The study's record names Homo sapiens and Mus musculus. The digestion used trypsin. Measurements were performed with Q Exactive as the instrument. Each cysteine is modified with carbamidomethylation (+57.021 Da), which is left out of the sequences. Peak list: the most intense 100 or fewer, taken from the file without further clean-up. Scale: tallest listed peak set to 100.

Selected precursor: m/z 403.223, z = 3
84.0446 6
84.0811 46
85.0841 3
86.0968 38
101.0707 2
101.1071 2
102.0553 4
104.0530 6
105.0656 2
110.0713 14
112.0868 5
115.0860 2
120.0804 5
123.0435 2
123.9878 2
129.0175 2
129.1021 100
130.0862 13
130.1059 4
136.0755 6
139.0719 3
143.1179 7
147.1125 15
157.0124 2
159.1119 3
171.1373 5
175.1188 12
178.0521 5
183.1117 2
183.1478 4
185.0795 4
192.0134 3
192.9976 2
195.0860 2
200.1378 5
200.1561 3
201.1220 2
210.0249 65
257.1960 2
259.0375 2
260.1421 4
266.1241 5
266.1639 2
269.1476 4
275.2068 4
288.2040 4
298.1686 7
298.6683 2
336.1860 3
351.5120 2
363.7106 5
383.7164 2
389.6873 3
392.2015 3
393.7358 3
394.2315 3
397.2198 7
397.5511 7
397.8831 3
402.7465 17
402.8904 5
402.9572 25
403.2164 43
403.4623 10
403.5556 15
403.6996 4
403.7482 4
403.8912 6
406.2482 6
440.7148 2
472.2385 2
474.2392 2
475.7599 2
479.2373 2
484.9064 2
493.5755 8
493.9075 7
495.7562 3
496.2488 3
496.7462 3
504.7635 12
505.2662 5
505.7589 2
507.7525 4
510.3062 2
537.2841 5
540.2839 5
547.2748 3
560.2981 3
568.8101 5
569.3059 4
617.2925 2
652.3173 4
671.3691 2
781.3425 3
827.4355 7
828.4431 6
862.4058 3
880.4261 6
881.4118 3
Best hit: AKKVEDMMKK
Conf.: very high
Calculated mass: 1206.6465 Da
Share of listed intensity explained: 40%
Backbone bonds with an ion: 8 of 9
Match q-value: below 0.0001
Precursor neutral mass: 1206.647 Da
Stretches of unproven order: V4-E5
Fragment annotation: 84.0446: immonium E-H2O, 84.0811: immonium K-NH3, 85.0841: immonium K-NH3 M+1, 101.1071: immonium K, 102.0553: immonium E, 104.0530: immonium M, 129.1021: y1-H2O+, 130.0862: y1-NH3+, 130.1059: y1-H2O+ M+1, 147.1125: y1+, 183.1117: b2-NH3+, 200.1378: b2+, 257.1960: y2-H2O+, 269.1476: y4++, 275.2068: y2+, 336.1860: b6++, 397.2198: precursor-H2O+++, 397.5511: precursor-H2O+++ M+1, 397.8831: precursor-H2O+++ M+2, 406.2482: y3+, 440.7148: y7++, 495.7562: y8-H2O++, 496.2488: y8-NH3++, 496.7462: y8-NH3++ M+1, 504.7635: y8++, 505.2662: y8++ M+1, 537.2841: y4+, 560.2981: y9-NH3++, 568.8101: y9++, 652.3173: y5+, 671.3691: b6+, 862.4058: y7-H2O+, 880.4261: y7+